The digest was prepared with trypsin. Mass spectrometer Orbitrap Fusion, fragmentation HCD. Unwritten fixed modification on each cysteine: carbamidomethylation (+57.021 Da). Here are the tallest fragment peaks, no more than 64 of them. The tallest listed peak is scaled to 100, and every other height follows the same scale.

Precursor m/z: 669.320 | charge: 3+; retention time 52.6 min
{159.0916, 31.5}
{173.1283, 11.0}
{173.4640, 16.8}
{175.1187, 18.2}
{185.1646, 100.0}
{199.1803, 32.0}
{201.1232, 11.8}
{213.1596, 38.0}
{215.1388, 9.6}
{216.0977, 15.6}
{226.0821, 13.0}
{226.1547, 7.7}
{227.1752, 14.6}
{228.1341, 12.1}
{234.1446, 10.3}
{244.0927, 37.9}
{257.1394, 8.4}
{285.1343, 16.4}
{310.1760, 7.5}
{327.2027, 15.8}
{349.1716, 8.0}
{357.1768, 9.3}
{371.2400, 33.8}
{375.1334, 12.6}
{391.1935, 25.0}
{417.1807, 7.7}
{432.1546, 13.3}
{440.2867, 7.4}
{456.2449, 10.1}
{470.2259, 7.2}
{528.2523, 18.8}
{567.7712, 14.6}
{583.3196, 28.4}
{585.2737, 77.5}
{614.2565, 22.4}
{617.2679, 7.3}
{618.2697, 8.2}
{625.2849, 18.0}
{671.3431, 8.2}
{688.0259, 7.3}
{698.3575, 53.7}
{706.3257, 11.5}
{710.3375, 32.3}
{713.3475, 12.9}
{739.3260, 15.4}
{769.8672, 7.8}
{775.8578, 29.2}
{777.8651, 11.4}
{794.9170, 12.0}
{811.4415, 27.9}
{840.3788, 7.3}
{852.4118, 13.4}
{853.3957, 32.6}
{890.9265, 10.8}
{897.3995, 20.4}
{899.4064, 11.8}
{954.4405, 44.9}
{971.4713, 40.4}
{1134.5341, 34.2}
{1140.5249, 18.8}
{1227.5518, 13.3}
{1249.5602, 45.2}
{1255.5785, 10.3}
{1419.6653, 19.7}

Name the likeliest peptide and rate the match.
{"VLNEMGIDYCIIGHSER": "99%"}

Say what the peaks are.
175.1187: y1, 185.1646: a2, 199.1803: int II-28, 213.1596: b2, 216.0977: int NE-28, 226.0821: int NE-18, 227.1752: int II, 228.1341: int LN, 244.0927: int NE, 310.1760: b3-17, 327.2027: b3, 357.1768: int LNE, 375.1334: int NEM, 391.1935: y3, 417.1807: int MGID, 432.1546: int NEMG, 456.2449: b4, 528.2523: y4, 567.7712: y9^2, 585.2737: y5, 625.2849: y10^2, 698.3575: y6, 710.3375: y12^2, 775.8578: y13^2, 811.4415: y7, 840.3788: y14^2, 897.3995: y15^2, 954.4405: y8-17, 971.4713: y8, 1134.5341: y9, 1249.5602: y10, 1419.6653: y12